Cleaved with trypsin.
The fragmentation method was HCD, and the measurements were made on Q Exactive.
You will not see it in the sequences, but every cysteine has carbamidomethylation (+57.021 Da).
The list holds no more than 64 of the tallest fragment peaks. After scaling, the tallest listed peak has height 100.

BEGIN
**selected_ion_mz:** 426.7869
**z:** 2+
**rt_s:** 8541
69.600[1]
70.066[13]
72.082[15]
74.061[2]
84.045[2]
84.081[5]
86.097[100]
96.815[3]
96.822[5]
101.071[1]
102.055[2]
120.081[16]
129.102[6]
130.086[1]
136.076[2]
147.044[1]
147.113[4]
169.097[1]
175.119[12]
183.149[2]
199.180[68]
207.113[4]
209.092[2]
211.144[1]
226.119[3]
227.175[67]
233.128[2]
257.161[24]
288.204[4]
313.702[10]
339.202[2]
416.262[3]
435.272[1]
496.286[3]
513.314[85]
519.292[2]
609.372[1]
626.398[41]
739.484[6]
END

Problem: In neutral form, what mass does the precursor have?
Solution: M = (m/z − 1.00728) × 2 = 851.559 Da.

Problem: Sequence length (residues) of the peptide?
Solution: The peptide has 7 residues.

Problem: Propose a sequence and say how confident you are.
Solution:
1) LLLPQIR, secure

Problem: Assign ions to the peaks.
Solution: 86.10 = Imm-L/I | 513.31 = y4 | 199.18 = a2 | 227.18 = b2 | 626.40 = y5 | 257.16 = y4^2 | 70.07 = Imm-P | 175.12 = y1 | 313.70 = y5^2 | 739.48 = y6 | 288.20 = y2 | 416.26 = y3 | 496.29 = y4-NH3 | 226.12 = internal PQ | 183.15 = internal LP-CO | 84.05 = Imm-Q-NH3 | 339.20 = internal LPQ | 101.07 = Imm-Q | 211.14 = internal LP | 609.37 = y5-NH3

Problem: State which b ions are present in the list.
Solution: b2.